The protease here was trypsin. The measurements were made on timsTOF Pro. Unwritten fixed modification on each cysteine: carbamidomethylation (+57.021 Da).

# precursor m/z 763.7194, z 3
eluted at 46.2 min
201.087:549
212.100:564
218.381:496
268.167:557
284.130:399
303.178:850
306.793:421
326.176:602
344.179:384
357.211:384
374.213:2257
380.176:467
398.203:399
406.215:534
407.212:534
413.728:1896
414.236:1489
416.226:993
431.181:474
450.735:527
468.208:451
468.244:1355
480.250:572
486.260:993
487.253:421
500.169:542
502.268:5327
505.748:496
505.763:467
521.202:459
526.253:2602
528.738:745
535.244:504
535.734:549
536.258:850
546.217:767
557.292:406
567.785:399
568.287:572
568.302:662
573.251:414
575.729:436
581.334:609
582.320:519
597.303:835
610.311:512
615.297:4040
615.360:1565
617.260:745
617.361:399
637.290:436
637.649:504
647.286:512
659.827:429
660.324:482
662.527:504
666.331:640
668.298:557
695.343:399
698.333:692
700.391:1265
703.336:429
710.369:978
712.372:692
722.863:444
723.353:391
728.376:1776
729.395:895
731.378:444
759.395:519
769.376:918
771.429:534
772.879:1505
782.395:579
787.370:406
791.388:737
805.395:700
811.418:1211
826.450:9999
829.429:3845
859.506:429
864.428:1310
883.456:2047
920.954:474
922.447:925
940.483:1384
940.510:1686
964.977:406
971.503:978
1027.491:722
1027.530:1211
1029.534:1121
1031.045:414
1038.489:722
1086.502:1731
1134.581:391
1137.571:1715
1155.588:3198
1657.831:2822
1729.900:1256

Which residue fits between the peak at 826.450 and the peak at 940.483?
Spacing 114.033 -> asparagine (N), residue mass 114.043.

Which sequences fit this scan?
ETLAEAITAAYQSNPNIQAQR
Posterior probability: 0.99
Lower-ranked matches: n/a

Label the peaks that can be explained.
201.087 is AE internal | 303.178 is y2 | 326.176 is b3-H2O | 344.179 is b3 | 357.211 is AITA internal | 374.213 is y3 | 413.728 is y7++ | 502.268 is y4 | 505.748 is y9-NH3++ | 526.253 is b5-H2O | 615.297 is b6 | 615.360 is y5 | 659.827 is y11++ | 660.324 is y11++ iso1 | 695.343 is y12++ | 710.369 is b7-H2O | 712.372 is y6-NH3 | 728.376 is b7 | 729.395 is y6 | 772.879 is y14-NH3++ | 811.418 is b8-H2O | 826.450 is y7 | 829.429 is b8 | 864.428 is y16-H2O++ | 940.483 is y8 | 964.977 is y18-NH3++ | 971.503 is b10 | 1027.530 is y9 | 1134.581 is b11 | 1137.571 is y10-H2O | 1155.588 is y10 | 1657.831 is y15-NH3